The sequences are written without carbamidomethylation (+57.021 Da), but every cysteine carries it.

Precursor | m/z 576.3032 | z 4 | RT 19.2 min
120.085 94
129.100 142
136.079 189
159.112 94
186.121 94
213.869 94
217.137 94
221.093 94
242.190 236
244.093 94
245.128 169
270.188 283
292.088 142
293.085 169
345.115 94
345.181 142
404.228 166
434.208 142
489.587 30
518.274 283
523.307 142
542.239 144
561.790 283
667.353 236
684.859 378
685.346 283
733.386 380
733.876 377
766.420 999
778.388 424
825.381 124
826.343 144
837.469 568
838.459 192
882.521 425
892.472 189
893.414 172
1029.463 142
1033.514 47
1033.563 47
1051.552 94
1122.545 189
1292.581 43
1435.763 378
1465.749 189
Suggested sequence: LRVPGAGDAPFVTKDPYNQTR
Match probability: 0.90
Elemental formula: C102H160N30O31
Precursor mass error: -1.3 ppm
Explained intensity: 53%
Bond coverage: 9 of 20
Order not shown by the fragments: L1-R2, V3-D8, F11-V12, T13-K14, P16-Y17, Q19-R21
What each peak is:
136.079 → imm Y
217.137 → int. PF-CO
244.093 → int. AGD
245.128 → int. PF
270.188 → b2+
345.181 → int. TKD
404.228 → y3+
518.274 → y4+
561.790 → y9++
684.859 → y11++
733.386 → y12++
766.420 → b8+
778.388 → y6+
837.469 → b9+
893.414 → y7+
1122.545 → y9+
1465.749 → y12+

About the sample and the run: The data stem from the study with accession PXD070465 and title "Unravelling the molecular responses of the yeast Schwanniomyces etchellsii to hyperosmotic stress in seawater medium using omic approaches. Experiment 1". Sample conditions: organism: Schwanniomyces etchellsii; strain: CECT 11406; material: yeast cells. The digesting enzyme was trypsin. The measurements were made on TripleTOF 6600+.